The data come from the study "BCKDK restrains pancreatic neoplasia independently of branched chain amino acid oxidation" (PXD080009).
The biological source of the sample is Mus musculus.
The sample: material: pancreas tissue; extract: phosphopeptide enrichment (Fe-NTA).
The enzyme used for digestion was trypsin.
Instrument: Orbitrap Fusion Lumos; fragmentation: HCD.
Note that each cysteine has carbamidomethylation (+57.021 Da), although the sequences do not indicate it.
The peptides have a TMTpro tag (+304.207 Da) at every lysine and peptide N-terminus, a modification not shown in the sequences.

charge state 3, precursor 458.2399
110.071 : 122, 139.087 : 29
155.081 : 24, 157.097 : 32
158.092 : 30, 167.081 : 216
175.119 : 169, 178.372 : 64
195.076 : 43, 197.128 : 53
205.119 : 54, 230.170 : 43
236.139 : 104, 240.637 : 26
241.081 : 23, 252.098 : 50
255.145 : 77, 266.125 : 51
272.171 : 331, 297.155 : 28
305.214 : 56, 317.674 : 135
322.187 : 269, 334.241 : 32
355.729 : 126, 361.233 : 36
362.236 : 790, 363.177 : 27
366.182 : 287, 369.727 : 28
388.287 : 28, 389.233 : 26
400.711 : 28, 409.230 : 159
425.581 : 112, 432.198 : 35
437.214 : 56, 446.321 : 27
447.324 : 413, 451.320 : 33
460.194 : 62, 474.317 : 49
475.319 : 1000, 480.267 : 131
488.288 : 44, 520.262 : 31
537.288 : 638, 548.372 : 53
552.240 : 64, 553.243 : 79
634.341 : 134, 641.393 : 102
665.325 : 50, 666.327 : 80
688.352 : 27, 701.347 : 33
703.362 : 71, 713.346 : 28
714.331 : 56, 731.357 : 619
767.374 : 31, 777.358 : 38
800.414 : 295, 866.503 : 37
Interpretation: GLPS[+79.9663]PGAHPR, secure, 99%
Chemical formula: C51[13C]7H95N16[15N]2O18P | Precursor mass error: -0.5 ppm | Explained intensity: 63% | Cleavages seen: 8 of 9 | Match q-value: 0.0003 | Measured neutral mass: 1371.698 Da | Order not fixed by the main ion series: P3-S4
Annotation:
- 475.32: b2
- 362.24: b1
- 537.29: y5
- 447.32: a2
- 272.17: y2
- 800.41: y8-H3PO4
- 175.12: y1
- 409.23: y3
- 317.67: y6^2
- 634.34: y6
- 480.27: y4
- 110.07: imm(H)
- 425.58: parent-H3PO4^3
- 641.39: b4-H3PO4
- 255.15: y2-NH3
- 703.36: y7-H3PO4
- 305.21: whole tag
- 205.12: y3^2
- 266.13: int GAH
- 866.50: b7-H3PO4
- 334.24: a1
- 520.26: y5-NH3
- 158.09: y1-NH3
- 400.71: y8-H3PO4^2
- 363.18: int PGAH
- 240.64: y4^2
- 155.08: int PG